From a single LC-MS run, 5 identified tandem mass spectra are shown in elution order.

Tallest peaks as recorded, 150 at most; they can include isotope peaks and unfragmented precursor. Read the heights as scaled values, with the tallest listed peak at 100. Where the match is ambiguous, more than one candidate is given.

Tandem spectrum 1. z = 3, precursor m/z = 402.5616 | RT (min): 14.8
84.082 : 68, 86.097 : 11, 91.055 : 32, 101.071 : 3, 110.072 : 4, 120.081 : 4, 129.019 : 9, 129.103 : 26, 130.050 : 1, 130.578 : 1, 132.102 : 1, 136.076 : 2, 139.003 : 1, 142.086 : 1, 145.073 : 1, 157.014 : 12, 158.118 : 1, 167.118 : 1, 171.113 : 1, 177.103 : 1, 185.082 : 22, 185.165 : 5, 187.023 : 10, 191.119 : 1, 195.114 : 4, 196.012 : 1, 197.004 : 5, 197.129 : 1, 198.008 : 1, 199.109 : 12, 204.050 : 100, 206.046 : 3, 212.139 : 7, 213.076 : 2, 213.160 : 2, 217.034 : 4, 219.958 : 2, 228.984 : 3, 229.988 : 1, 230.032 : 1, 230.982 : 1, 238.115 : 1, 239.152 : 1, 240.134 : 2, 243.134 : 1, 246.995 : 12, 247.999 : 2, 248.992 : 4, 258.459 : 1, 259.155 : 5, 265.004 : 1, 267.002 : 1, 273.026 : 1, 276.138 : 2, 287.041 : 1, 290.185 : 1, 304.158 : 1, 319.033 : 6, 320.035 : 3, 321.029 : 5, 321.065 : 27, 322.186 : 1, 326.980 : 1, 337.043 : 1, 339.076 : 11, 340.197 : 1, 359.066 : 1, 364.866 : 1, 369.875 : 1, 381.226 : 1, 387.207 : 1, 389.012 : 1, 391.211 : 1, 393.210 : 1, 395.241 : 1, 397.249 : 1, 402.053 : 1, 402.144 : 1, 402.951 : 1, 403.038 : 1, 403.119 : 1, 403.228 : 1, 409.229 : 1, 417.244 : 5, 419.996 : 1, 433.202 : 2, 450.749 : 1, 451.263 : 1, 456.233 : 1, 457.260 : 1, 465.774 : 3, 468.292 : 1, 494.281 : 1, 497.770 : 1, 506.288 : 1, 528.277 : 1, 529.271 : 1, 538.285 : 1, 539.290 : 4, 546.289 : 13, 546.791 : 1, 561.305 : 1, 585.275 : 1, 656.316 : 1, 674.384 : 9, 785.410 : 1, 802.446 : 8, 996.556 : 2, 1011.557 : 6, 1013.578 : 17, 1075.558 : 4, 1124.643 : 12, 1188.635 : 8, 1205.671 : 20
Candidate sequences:
* KM[+15.9949]KQKEREL (prob. 90%)
Formula: C50H92N16O16S
Monoisotopic mass: 1204.6598 Da
Intensity explained: 30%
Peak annotations: imm K-NH3 at 84.08, prec at 1205.67, y8-CH4SO at 1013.58, y4 at 546.29, imm L/I at 86.10, y5 at 674.38, y6 at 802.45, b2-CH4SO at 212.14, y3 at 417.24, y8++ at 539.29, imm Q at 101.07, y7++ at 465.77, b2 at 276.14, b4-CH4SO at 468.29, b5-NH3++ at 322.19, y6-NH3++ at 393.21, y7-NH3++ at 457.26, prec-CH4SO+++ at 381.23, y1 at 132.10, y6-NH3 at 785.41, y4-NH3 at 529.27, y4-H2O at 528.28, y2-H2O at 243.13, b3-NH3 at 387.21

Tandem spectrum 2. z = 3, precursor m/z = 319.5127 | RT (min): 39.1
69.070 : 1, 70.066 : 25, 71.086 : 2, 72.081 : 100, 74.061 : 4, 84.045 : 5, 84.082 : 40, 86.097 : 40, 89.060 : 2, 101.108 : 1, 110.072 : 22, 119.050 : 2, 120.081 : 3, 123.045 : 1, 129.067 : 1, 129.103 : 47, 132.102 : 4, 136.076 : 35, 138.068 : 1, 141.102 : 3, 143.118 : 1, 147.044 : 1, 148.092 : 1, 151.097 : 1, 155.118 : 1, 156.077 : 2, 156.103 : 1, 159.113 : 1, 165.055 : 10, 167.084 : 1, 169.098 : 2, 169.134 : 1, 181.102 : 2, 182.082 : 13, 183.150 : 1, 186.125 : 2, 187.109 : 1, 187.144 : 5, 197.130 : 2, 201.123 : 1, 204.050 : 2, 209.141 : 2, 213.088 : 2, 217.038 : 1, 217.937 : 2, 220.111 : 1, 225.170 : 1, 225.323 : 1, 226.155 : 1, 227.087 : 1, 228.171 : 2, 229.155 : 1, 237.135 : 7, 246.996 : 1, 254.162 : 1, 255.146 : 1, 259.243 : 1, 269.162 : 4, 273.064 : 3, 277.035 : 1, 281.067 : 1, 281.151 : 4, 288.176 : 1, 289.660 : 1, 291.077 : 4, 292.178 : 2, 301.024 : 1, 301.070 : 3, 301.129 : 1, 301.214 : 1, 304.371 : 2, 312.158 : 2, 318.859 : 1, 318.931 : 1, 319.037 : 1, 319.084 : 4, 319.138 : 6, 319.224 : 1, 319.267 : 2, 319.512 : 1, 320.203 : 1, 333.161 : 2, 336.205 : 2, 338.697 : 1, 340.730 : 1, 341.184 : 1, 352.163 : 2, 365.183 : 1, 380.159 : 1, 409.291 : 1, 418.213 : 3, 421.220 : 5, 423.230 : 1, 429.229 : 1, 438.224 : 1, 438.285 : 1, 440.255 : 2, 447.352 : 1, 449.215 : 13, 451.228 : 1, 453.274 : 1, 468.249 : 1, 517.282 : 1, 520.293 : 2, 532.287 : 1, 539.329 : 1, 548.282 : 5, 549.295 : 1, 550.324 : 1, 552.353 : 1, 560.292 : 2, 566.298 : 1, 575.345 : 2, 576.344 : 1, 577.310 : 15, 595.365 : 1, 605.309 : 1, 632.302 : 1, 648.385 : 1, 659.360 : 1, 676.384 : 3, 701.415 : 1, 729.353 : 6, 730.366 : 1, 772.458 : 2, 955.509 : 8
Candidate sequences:
* VKPDVHVY (prob. 99%)
Formula: C45H69N11O12
Monoisotopic mass: 955.5127 Da
Intensity explained: 55%
Peak annotations: imm V at 72.08, imm K-NH3 at 84.08, imm Y at 136.08, imm P at 70.07, imm H at 110.07, internal PDVH at 449.22, y1 at 182.08, internal VH at 237.14, y6 at 729.35, internal PDVHV at 548.28, y2 at 281.15, y3 at 418.21, b6 at 676.38, b4 at 440.26, internal PD at 213.09, internal VH-CO at 209.14, internal VHV at 336.21, internal PDV at 312.16, internal DVH at 352.16, b2 at 228.17, y5 at 632.30, y4 at 517.28, internal KP at 226.16, imm K at 101.11, prec+++ at 319.51, y6++ at 365.18, y7++ at 429.23, internal KPD at 341.18, b6-NH3 at 659.36, b4-NH3 at 423.23, a6 at 648.39, b6++ at 338.70, b5 at 539.33

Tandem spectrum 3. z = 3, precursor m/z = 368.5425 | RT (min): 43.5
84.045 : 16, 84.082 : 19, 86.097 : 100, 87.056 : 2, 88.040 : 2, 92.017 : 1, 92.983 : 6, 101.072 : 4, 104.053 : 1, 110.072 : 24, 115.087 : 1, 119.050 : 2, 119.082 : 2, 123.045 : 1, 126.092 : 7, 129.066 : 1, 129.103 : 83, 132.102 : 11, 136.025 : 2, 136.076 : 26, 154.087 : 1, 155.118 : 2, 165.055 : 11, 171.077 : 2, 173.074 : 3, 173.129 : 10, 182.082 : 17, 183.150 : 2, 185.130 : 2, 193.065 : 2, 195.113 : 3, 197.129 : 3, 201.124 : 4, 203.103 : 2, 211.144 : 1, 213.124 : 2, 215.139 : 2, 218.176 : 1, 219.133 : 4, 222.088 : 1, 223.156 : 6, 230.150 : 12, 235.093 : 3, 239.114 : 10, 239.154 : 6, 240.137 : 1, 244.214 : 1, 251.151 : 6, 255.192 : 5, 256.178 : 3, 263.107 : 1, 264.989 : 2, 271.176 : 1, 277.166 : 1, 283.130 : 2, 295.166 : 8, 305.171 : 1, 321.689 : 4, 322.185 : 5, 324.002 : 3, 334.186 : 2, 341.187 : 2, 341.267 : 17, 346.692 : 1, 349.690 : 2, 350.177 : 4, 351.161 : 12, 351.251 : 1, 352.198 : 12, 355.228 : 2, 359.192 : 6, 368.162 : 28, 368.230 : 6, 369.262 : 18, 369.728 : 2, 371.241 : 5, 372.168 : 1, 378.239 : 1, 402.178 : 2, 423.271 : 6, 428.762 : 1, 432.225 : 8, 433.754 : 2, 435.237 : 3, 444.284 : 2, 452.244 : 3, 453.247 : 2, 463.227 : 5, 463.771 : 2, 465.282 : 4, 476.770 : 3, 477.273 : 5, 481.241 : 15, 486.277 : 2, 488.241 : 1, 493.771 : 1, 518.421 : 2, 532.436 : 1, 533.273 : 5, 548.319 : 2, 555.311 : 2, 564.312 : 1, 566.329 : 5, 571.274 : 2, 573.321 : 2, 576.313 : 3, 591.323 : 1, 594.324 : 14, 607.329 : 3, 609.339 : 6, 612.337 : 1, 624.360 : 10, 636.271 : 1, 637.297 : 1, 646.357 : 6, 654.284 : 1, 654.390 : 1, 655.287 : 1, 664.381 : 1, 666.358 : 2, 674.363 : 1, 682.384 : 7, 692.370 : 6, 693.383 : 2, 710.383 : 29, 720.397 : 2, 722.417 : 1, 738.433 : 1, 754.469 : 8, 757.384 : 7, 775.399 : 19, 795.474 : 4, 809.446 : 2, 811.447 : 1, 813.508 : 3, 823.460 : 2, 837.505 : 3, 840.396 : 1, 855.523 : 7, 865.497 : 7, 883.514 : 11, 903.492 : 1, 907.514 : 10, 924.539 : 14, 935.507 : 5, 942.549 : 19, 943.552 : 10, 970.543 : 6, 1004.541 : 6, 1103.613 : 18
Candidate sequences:
* VTKELTHIY (prob. 99%)
Formula: C51H82N12O15
Monoisotopic mass: 1102.6023 Da
Intensity explained: 36%
Peak annotations: imm L/I at 86.10, imm Y at 136.08, imm H at 110.07, imm K-NH3 at 84.08, y6 at 775.40, prec at 1103.61, y1 at 182.08, imm E-H2O at 84.05, internal ELTH at 481.24, internal LTH at 352.20, a2 at 173.13, y3 at 432.23, y2 at 295.17, y6-H2O at 757.38, internal TKE at 359.19, y5 at 646.36, y8 at 1004.54, y4 at 533.27, b2 at 201.12, internal LTHI at 465.28, internal LTH-H2O at 334.19, b7 at 809.45, y8-H2O++ at 493.77, y7 at 903.49, b6-H2O at 654.39

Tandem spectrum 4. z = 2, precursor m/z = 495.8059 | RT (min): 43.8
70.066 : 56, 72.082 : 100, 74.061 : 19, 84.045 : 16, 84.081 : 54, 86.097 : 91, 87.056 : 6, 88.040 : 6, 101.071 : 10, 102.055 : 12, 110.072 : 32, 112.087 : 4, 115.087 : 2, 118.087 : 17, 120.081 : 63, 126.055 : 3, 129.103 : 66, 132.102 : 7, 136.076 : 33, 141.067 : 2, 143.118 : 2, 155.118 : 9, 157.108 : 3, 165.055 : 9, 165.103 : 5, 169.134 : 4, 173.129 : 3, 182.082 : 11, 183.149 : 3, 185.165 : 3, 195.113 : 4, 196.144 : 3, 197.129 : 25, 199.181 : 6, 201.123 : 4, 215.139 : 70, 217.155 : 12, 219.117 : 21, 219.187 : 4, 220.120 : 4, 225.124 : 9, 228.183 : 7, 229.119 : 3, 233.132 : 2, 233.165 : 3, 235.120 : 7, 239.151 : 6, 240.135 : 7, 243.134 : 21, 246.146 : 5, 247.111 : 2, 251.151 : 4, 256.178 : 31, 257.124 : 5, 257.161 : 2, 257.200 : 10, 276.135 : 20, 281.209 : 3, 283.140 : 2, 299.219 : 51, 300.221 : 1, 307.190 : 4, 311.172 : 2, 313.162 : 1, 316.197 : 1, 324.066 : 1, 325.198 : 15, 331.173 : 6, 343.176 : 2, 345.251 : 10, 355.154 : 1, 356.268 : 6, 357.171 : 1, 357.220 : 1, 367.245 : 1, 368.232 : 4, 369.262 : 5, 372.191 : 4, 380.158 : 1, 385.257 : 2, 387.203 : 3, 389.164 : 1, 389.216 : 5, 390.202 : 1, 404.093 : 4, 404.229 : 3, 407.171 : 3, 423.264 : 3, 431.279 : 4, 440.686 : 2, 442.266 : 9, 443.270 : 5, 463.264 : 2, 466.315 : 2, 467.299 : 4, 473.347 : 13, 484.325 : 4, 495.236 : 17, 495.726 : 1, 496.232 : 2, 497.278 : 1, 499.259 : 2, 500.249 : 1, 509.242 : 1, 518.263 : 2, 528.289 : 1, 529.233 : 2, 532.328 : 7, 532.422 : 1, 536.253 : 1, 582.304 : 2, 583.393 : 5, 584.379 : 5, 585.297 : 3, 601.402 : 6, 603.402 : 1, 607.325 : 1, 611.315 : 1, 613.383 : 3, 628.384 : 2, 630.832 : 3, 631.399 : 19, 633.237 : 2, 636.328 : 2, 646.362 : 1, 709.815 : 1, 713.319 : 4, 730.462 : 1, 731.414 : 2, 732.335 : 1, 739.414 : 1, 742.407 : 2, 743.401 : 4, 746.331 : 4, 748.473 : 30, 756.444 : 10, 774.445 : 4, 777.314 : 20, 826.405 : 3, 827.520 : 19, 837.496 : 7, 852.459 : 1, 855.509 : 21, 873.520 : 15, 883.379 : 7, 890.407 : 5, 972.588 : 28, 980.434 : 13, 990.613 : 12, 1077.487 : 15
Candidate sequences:
* ELFQKKVV (prob. 99%)
Formula: C47H79N11O12
Monoisotopic mass: 989.5910 Da
Intensity explained: 43%
Peak annotations: imm V at 72.08, imm L/I at 86.10, a2 at 215.14, imm F at 120.08, imm K-NH3 at 84.08, y6 at 748.47, b7-H2O at 855.51, b2 at 243.13, y1 at 118.09, imm E-H2O at 84.05, b7 at 873.52, y4 at 473.35, a1 at 102.06, y2 at 217.16, imm Q at 101.07, y3 at 345.25, b6-H2O at 756.44, b2-H2O at 225.12, internal FQKK at 532.33, internal KKV at 356.27, y5 at 601.40, y5-NH3 at 584.38, internal LFQ at 389.22, b3-H2O at 372.19, b6 at 774.45, y7++ at 431.28, internal QKKV at 484.33, internal FQK at 404.23, internal QKK at 385.26, b4 at 518.26, b4-H2O at 500.25, b3 at 390.20, b5 at 646.36

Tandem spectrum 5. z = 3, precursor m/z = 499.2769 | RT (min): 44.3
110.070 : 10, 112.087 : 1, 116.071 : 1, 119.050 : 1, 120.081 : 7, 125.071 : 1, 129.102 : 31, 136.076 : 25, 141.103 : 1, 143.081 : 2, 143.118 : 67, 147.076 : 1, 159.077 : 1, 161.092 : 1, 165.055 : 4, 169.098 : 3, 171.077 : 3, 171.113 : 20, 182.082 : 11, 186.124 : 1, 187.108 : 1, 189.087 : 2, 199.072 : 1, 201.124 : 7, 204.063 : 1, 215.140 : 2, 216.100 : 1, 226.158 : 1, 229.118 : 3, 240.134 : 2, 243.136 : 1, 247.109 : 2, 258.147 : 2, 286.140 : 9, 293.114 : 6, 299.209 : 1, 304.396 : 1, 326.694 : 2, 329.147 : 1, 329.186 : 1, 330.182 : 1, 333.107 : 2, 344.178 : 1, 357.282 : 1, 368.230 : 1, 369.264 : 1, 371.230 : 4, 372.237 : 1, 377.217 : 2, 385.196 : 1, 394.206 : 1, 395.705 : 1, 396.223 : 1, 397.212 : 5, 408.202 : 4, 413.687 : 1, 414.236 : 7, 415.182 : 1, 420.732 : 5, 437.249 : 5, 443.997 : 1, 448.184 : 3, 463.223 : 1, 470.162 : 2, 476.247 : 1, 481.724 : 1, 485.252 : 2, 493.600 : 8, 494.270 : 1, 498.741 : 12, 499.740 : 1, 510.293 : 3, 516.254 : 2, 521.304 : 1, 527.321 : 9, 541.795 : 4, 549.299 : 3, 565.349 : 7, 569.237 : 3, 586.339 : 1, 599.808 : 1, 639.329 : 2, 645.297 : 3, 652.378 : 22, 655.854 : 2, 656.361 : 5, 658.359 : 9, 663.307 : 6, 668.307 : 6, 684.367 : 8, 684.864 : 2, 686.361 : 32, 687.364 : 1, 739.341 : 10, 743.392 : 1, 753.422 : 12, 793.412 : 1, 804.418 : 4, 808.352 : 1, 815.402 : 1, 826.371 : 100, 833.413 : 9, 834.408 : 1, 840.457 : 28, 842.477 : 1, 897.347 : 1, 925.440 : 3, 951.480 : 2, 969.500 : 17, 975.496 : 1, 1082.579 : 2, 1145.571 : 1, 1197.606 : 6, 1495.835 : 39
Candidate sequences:
* KGLDIESTSKRVY (prob. 99%)
Formula: C65H110N18O22
Monoisotopic mass: 1494.8042 Da
Intensity explained: 32%
Peak annotations: y7 at 840.46, imm Y at 136.08, y5 at 652.38, y8 at 969.50, y6 at 753.42, y1 at 182.08, b5 at 527.32, internal GLD at 286.14, prec-NH3+++ at 493.60, y12++ at 684.37, y4 at 565.35, b4 at 414.24, y10 at 1197.61, b4-NH3 at 397.21, y3 at 437.25, b6 at 656.36, y7++ at 420.73, y9++ at 541.80, b2-NH3 at 169.10, b5-NH3 at 510.29, y8-H2O at 951.48, y8++ at 485.25, b6-NH3 at 639.33, y6++ at 377.22, y5++ at 326.69, y11++ at 655.85, y12++ isotope at 684.86, y9 at 1082.58, b7 at 743.39, b4-H2O at 396.22, b3 at 299.21, b3-H2O++ at 141.10, y8-H2O++ at 476.25, b2 at 186.12, imm R-NH3 at 112.09, internal SKR at 372.24

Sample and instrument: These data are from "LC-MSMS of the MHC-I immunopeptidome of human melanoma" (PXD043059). The sample is from Homo sapiens. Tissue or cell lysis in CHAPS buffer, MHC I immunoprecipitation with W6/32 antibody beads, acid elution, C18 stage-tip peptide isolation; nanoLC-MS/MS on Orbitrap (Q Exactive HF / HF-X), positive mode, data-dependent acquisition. Experimental condition: extract: MHC class I immunoprecipitated peptides. The samples were not digested with a protease.